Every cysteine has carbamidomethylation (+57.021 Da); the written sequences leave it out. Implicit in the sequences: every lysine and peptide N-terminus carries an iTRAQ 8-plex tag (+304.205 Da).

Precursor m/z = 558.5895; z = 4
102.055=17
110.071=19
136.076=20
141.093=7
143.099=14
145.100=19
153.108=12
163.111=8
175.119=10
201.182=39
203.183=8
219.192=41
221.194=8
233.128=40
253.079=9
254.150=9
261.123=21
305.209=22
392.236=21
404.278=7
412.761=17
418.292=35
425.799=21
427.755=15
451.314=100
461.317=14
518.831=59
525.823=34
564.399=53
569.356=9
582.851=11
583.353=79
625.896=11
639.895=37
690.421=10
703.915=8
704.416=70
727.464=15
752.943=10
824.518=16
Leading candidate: LKADELEPYLK [secure, 99%]
Elemental formula: C82[13C]21H171N22[15N]3O28
Theoretical neutral mass: 2230.3341 Da
Precursor error: -2.3 ppm
Intensity explained: 66%
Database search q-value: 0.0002
Source protein: Protein disulfide-isomerase (C7M84_004883, A0A423TJ95)
Position in protein: 341-351
Organism: Penaeus vannamei
Matched peaks: 451.314: y1, 583.353: b5++, 704.416: b7++, 518.831: b4++, 564.399: y2, 233.128: internal-PY-CO, 639.895: b6++, 418.292: b1, 305.209: intact tag, 425.799: b2++, 261.123: internal-PY, 136.076: imm. Y, 412.761: y4++, 102.055: imm. E, 824.518: y4, 727.464: y3, 461.317: b3++, 752.943: b8++

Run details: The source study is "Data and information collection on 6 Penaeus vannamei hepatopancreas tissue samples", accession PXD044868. The sample is from Penaeus vannamei. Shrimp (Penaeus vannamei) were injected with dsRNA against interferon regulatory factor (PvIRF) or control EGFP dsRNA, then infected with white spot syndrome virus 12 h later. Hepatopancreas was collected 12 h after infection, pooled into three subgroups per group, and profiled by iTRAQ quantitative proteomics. Recorded for this sample: material: hepatopancreas; treatment: white spot syndrome virus infection; time: 12 h post infection. Protein cleavage by trypsin. Mass spectrometer: Q Exactive HF.